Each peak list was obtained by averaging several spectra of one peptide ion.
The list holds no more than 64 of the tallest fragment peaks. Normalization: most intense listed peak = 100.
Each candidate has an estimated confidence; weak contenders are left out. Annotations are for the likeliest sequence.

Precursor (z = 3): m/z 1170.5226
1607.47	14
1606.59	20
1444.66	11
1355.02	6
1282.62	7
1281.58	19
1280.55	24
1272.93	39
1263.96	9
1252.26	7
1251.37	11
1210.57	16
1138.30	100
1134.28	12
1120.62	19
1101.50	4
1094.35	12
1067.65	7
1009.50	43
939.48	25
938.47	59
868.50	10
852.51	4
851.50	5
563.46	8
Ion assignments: 563.46 (y4), 938.47 (y7 +PYD), 1009.50 (y8 +A), 1280.55 (y11 +AAE), 1272.93 (y22^2+), 1606.59 (y27^2+), 1251.37 (b22^2+), 1120.62 (y9-18), 868.50 (b8-98), 1263.96 (y22-18^2+ or y22-17^2+), 939.48 (y7 M+1), 1281.58 (y11 M+1)
Assignment: NLANEENT(ph)PTAPHLIENQYAAEAPYDEWTK 0.45; alternatively NLANEENTPT(ph)APHLIENQYAAEAPYDEWTK 0.05; alternatively NLANEENTPTAPHLIENQY(ph)AAEAPYDEWTK 0.05; alternatively something else 0.45

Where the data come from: Sample source (organism): Plasmodium falciparum. Fragmentation technique: CID. Fragment tolerance: 0.5 m/z.